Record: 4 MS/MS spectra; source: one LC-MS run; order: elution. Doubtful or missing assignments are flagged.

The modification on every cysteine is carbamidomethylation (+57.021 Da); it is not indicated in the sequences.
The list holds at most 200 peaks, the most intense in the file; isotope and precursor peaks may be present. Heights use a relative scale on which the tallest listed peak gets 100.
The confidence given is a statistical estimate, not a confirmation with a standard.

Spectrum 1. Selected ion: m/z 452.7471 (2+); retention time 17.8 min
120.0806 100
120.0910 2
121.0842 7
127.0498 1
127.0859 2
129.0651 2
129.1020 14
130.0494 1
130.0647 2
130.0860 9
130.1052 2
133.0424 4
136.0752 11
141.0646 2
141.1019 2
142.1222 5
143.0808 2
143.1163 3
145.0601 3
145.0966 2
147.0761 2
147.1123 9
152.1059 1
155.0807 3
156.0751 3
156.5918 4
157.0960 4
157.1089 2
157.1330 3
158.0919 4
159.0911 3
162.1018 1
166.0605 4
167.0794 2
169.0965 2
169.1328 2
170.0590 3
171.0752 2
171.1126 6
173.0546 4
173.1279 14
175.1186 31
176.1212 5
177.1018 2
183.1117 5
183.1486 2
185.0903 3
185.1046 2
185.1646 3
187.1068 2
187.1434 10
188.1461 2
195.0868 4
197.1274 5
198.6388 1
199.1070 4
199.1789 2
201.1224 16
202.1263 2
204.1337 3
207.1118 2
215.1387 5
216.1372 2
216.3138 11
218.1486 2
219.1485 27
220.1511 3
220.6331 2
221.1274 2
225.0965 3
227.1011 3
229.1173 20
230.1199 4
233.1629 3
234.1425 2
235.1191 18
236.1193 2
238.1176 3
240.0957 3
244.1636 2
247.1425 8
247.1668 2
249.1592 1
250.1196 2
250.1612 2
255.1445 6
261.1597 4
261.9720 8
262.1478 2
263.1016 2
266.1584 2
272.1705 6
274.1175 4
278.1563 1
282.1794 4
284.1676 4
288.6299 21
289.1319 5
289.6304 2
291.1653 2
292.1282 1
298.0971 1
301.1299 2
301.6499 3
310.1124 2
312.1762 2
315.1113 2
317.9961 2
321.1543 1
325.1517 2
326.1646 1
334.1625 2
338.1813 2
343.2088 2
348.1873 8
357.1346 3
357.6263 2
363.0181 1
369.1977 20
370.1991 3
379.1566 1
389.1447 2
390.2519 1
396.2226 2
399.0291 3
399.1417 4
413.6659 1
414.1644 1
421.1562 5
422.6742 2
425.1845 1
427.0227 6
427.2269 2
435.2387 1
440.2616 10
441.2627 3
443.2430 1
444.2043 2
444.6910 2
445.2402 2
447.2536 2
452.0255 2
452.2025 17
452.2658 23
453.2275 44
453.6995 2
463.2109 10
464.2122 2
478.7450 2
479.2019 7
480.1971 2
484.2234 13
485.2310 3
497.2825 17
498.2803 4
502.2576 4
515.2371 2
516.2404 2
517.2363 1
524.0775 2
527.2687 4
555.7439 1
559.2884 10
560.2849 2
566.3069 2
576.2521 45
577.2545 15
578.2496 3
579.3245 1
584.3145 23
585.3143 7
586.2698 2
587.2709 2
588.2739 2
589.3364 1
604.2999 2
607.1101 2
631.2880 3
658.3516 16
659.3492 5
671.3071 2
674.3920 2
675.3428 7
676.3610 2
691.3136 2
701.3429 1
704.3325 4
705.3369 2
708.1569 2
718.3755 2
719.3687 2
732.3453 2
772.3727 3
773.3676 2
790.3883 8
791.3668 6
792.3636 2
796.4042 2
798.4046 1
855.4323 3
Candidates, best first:
1. FVVGGPGSGK (high, 90%)
Mods: none
Molecular formula: C41H65N11O12
Share of listed intensity explained: 22%
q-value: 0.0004
Species: Mus musculus
Peak assignments: 120.0806 is immonium F | 121.0842 is immonium F isotope | 129.1020 is y1-H2O | 130.0860 is y1-NH3 | 147.1123 is y1 | 187.1068 is y2-NH3 | 204.1337 is y2 | 219.1485 is a2 | 220.1511 is a2 isotope | 247.1425 is b2 | 291.1653 is y3 | 348.1873 is y4 | 427.2269 is y5-H2O | 445.2402 is y5 | 502.2576 is y6 | 559.2884 is y7 | 658.3516 is y8 | 659.3492 is y8 isotope

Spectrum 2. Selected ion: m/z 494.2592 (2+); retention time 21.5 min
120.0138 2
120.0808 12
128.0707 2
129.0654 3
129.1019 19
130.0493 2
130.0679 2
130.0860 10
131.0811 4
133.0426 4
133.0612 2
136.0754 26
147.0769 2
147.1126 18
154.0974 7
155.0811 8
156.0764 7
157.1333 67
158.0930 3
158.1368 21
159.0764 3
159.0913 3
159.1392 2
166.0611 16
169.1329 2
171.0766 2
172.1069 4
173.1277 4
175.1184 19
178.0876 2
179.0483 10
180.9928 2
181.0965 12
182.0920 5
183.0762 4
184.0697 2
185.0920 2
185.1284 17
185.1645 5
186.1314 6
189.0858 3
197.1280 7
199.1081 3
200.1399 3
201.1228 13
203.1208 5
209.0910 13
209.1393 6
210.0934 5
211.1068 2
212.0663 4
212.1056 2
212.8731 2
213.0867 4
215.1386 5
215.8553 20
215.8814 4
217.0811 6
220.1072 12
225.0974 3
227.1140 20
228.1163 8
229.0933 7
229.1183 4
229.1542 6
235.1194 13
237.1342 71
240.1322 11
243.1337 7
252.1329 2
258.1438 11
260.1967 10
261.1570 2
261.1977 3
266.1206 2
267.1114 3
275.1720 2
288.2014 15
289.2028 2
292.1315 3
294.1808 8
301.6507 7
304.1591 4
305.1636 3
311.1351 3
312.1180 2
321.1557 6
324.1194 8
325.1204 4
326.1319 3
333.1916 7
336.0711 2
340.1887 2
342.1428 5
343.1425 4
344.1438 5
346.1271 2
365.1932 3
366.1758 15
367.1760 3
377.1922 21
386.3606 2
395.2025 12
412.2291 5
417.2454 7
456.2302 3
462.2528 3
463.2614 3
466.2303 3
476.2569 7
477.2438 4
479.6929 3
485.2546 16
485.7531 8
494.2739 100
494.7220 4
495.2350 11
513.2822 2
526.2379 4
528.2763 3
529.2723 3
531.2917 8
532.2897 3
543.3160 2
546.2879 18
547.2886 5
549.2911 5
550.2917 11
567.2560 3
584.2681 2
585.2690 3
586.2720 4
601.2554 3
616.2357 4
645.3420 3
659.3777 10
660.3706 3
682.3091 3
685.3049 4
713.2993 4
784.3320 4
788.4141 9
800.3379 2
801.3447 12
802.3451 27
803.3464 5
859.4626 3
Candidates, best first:
1. QAEIEELR (low, 45%)
2. QAELEELR (low, 45%)
Peak assignments for the first candidate: 158.0930 is y1-NH3 | 172.1069 is a2 | 175.1184 is y1 | 182.0920 is b2-H2O | 183.0762 is b2-NH3 | 288.2014 is y2 | 289.2028 is y2 isotope | 311.1351 is b3-H2O | 312.1180 is b3-NH3 | 417.2454 is y3 | 485.2546 is precursor-H2O++ | 485.7531 is precursor-H2O++ isotope | 528.2763 is y4-H2O | 546.2879 is y4 | 547.2886 is y4 isotope | 659.3777 is y5 | 682.3091 is b6-H2O | 788.4141 is y6 | 859.4626 is y7

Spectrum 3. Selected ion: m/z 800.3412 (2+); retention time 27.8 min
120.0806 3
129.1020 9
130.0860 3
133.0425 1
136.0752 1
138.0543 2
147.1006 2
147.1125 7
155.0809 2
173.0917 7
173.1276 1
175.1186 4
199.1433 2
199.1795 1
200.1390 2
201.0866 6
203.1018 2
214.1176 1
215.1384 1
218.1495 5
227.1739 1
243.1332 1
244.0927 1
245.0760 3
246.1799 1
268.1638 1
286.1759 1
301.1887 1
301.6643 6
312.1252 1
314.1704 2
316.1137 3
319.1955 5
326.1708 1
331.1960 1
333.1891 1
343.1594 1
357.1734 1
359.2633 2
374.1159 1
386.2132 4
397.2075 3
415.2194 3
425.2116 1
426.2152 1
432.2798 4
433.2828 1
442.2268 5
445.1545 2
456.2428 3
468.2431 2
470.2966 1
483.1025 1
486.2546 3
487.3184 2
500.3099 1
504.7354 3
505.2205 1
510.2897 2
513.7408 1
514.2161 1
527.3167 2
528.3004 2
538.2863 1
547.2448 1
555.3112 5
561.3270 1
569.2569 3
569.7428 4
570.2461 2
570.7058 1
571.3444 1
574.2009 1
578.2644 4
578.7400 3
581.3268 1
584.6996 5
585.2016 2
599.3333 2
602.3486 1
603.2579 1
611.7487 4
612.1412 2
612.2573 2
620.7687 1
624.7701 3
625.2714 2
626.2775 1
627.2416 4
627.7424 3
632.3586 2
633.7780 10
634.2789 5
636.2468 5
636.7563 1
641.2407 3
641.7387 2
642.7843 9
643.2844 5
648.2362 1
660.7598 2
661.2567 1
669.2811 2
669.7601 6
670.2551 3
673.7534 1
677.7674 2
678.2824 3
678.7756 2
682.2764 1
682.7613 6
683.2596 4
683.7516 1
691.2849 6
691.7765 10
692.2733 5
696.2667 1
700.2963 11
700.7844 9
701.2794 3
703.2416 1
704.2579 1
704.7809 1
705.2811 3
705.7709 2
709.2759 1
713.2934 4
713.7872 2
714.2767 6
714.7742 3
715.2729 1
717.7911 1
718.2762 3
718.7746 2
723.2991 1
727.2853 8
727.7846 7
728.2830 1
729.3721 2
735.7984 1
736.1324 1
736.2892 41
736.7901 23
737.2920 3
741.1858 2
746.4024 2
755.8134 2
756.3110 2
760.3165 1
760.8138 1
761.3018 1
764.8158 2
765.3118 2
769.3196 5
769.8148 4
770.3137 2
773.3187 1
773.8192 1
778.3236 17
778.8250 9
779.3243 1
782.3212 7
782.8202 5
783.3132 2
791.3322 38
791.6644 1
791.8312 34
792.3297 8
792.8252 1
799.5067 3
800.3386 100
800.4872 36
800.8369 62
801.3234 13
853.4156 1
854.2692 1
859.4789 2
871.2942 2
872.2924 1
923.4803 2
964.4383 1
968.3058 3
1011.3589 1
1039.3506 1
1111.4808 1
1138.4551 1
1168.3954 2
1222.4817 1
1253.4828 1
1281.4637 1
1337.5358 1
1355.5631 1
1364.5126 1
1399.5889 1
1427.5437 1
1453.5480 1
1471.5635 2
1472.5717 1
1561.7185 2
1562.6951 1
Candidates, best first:
1. AEDEEEINAELTAK and a calcium ion in place of two protons (+37.947 Da), position not fixed by the fragments (high, 90%)
Peak assignments: 129.1020 is y1-H2O | 130.0860 is y1-NH3 | 147.1125 is y1 | 173.0917 is a2 | 200.1390 is y2-H2O | 201.0866 is b2 | 218.1495 is y2 | 268.1638 is LTA-H2O internal | 286.1759 is LTA internal | 301.1887 is y3-H2O | 314.1704 is AEL internal | 316.1137 is b3 | 319.1955 is y3 | 357.1734 is EIN internal | 374.1159 is EDE internal | 415.2194 is AELT internal | 432.2798 is y4 | 433.2828 is y4 isotope | 445.1545 is b4 | 486.2546 is y9-NH3++ | 561.3270 is y5 | 569.2569 is y10-H2O++ | 569.7428 is y10-NH3++ | 570.2461 is y10-NH3++ isotope | 578.2644 is y10++ | 612.1412 is b5 | 632.3586 is y6 | 633.7780 is y11-H2O++ | 634.2789 is y11-H2O++ isotope | 642.7843 is y11++ | 643.2844 is y11++ isotope | 691.2849 is y12-H2O++ | 691.7765 is y12-NH3++ | 692.2733 is y12-NH3++ isotope | 700.2963 is y12++ | 729.3721 is y7-NH3 | 741.1858 is b6 | 746.4024 is y7 | 755.8134 is y13-H2O++ | 756.3110 is y13-NH3++ | 764.8158 is y13++ | 765.3118 is y13++ isotope | 791.3322 is precursor-H2O++ | 791.8312 is precursor-H2O++ isotope | 792.3297 is precursor-H2O++ 2nd isotope | 792.8252 is precursor-H2O++ 3rd isotope | 800.3386 is precursor++ | 800.8369 is precursor++ isotope | 854.2692 is b7 | 859.4789 is y8 | 968.3058 is b8 | 1011.3589 is a9 | 1039.3506 is b9 | 1168.3954 is b10 | 1253.4828 is a11 | 1281.4637 is b11 | 1364.5126 is b12-H2O | 1399.5889 is y12 | 1453.5480 is b13

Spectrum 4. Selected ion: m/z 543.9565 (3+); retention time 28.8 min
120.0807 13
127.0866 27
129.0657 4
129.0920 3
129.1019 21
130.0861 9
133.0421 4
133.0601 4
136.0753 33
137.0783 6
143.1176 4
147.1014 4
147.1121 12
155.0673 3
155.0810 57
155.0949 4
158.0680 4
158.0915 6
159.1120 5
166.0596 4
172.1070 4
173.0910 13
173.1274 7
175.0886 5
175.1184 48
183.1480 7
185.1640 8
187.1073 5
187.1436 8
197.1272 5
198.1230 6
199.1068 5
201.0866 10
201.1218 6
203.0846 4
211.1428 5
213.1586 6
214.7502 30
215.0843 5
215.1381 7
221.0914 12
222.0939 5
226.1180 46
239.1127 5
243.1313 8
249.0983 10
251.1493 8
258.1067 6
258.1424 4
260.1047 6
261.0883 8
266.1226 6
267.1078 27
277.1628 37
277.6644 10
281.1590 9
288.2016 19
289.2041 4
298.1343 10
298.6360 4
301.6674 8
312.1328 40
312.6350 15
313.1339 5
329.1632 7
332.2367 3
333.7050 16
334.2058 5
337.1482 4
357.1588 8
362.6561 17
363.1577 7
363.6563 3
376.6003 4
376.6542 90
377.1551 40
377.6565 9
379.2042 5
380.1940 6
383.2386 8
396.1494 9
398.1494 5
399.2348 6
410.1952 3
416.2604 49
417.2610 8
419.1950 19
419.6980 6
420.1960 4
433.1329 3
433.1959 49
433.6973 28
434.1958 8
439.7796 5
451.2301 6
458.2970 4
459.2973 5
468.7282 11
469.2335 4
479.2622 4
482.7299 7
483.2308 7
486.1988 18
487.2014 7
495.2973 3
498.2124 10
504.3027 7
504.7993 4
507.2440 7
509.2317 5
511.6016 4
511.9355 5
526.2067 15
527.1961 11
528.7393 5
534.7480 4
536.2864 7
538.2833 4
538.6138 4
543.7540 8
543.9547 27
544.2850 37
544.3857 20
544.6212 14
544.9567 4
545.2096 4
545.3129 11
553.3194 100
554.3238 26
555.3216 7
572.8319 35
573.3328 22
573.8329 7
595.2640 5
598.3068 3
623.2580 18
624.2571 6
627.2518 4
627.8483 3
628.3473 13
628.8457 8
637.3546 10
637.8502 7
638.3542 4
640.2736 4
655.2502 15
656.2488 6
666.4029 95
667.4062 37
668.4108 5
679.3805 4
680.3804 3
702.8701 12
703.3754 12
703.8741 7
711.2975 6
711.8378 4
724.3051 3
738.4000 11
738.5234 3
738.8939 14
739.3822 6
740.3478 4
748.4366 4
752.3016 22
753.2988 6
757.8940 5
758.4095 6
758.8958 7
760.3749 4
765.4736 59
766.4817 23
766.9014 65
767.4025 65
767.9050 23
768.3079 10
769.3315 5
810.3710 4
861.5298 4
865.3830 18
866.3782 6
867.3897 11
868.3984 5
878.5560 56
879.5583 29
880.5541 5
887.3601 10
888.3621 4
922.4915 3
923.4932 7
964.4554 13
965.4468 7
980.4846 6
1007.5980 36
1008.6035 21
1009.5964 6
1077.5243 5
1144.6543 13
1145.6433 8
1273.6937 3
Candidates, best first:
1. PGAMEHELVLHQLR (very high, 99%)
Mods: none
Molecular formula: C71H116N22O20S
Share of listed intensity explained: 71%
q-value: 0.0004
Peak assignments: 127.0866 is a2 | 129.0657 is GA internal | 155.0810 is b2 | 158.0915 is y1-NH3 | 175.0886 is AM-CO internal | 175.1184 is y1 | 185.1640 is LV-CO internal | 198.1230 is a3 | 203.0846 is AM internal | 213.1586 is LV internal | 215.1381 is EL-CO internal | 226.1180 is b3 | 239.1127 is EH-CO internal | 243.1313 is EL internal | 249.0983 is EH-H2O internal | 251.1493 is LH internal | 260.1047 is GAM internal | 261.0883 is ME internal | 266.1226 is HQ internal | 267.1078 is EH internal | 277.1628 is y4++ | 277.6644 is y4++ isotope | 288.2016 is y2 | 289.2041 is y2 isotope | 312.1328 is b6++ | 312.6350 is b6++ isotope | 313.1339 is b6++ 2nd isotope | 329.1632 is a4 | 333.7050 is y5++ | 334.2058 is y5++ isotope | 357.1588 is b4 | 376.6542 is b7++ | 377.1551 is b7++ isotope | 377.6565 is b7++ 2nd isotope | 380.1940 is HEL internal | 383.2386 is y6++ | 396.1494 is EHE internal | 398.1494 is MEH internal | 399.2348 is y3-NH3 | 416.2604 is y3 | 417.2610 is y3 isotope | 433.1959 is b8++ | 433.6973 is b8++ isotope | 434.1958 is b8++ 2nd isotope | 439.7796 is y7++ | 479.2622 is HELV internal | 482.7299 is b9++ | 483.2308 is b9++ isotope | 486.1988 is b5 | 487.2014 is b5 isotope | 495.2973 is y8-H2O++ | 504.3027 is y8++ | 504.7993 is y8++ isotope | 509.2317 is EHEL internal | 511.6016 is y13+++ | 511.9355 is y13+++ isotope | 538.2833 is precursor-NH3+++ | 538.6138 is precursor-NH3+++ isotope | 543.9547 is precursor+++ | 544.2850 is precursor+++ isotope | 544.6212 is precursor+++ 2nd isotope | 544.9567 is precursor+++ 3rd isotope | 553.3194 is y4 | 554.3238 is y4 isotope | 572.8319 is y9++ | 573.3328 is y9++ isotope | 573.8329 is y9++ 2nd isotope | 595.2640 is a6 | 623.2580 is b6 | 624.2571 is b6 isotope | 628.3473 is y10-H2O++ | 628.8457 is y10-H2O++ isotope | 637.3546 is y10++ | 666.4029 is y5 | 667.4062 is y5 isotope | 668.4108 is y5 2nd isotope | 702.8701 is y11++ | 703.3754 is y11++ isotope | 703.8741 is y11++ 2nd isotope | 724.3051 is a7 | 752.3016 is b7 | 753.2988 is b7 isotope | 757.8940 is y13-H2O++ | 765.4736 is y6 | 766.4817 is y6 isotope | 766.9014 is y13++ | 767.4025 is y13++ isotope | 767.9050 is y13++ 2nd isotope | 861.5298 is y7-NH3 | 865.3830 is b8 | 878.5560 is y7 | 879.5583 is y7 isotope | 880.5541 is y7 2nd isotope | 964.4554 is b9 | 1007.5980 is y8 | 1008.6035 is y8 isotope | 1144.6543 is y9 | 1273.6937 is y10

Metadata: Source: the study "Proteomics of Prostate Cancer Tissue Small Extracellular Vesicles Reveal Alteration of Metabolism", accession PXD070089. Sample source (organism): Mus musculus. The study compares the proteome of small extracellular vesicles isolated from orthotopic prostate tumours in nude mice with those from normal prostate tissue, to find metabolic changes linked to prostate cancer. Tumours came from implanted luciferase-labelled prostate cancer cells, and tissues were harvested after four weeks. The sample: material: prostate tissue small extracellular vesicles; extract: ultracentrifugation with iodixanol density cushion. The digest was prepared with trypsin. Spectra were recorded on Q Exactive HF using HCD fragmentation.